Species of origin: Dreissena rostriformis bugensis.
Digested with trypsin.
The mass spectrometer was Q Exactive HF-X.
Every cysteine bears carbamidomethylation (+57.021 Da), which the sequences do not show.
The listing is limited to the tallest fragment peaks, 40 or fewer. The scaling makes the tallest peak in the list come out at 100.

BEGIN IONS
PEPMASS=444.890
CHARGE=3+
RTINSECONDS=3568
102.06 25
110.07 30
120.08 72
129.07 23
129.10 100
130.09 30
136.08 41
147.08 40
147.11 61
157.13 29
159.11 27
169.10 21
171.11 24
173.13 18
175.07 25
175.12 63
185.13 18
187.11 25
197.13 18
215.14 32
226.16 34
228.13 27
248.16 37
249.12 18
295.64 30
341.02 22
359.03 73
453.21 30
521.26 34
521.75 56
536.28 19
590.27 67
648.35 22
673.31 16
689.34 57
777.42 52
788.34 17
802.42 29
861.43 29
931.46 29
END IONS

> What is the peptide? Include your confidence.
1. SSVQEIVHYDR (99%)

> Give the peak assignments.
590.27 (y(4)) | 175.12 (y(1)) | 689.34 (y(5)) | 521.75 (y(8)-NH3 2+) | 136.08 (imm(Y)) | 147.08 (a(2)) | 521.26 (y(8)-H2O 2+) | 295.64 (y(4) 2+) | 453.21 (y(3)) | 110.07 (imm(H)) | 802.42 (y(6)) | 931.46 (y(7)) | 102.06 (imm(E)) | 175.07 (b(2))

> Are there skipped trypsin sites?
There are none.